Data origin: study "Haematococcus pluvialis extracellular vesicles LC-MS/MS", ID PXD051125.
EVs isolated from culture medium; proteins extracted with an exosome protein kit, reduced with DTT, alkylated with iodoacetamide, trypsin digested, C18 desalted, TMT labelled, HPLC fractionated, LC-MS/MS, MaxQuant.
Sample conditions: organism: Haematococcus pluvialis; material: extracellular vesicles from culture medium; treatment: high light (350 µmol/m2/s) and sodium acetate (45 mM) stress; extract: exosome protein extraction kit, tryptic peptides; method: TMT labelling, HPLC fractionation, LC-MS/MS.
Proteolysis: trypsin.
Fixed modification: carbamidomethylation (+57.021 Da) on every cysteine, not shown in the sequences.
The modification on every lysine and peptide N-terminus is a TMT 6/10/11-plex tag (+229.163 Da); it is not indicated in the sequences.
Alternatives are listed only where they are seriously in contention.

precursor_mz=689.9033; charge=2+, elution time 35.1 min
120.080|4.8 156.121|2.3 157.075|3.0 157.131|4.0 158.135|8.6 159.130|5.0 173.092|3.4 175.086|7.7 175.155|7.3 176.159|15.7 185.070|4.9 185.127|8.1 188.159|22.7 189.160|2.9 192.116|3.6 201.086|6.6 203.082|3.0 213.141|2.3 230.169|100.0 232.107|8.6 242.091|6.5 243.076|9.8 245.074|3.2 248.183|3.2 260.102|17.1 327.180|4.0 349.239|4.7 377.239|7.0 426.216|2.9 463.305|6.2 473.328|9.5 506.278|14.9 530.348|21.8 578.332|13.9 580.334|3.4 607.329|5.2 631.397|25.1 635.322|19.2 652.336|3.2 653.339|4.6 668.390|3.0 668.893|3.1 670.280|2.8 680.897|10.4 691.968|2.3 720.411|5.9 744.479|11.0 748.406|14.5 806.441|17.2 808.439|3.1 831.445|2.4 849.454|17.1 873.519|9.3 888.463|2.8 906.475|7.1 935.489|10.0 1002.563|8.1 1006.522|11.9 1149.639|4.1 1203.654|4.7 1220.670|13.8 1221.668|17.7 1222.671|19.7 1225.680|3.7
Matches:
* FEELTGPK | very strong
Formula: C58[13C]8H105N11[15N]2O18; Precursor error: +0.8 ppm; Share of listed intensity explained: 49%; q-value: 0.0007
Marked peaks:
473.33,y2
530.35,y3
631.40,y4
744.48,y5
873.52,y6
1002.56,y7
377.24,b1
506.28,b2
635.32,b3
748.41,b4
849.45,b5
906.48,b6
831.45,b5-H2O
888.46,b6-H2O
349.24,a1
607.33,a3
720.41,a4
680.90,prec-H2O 2+
120.08,F immonium
230.17,intact tag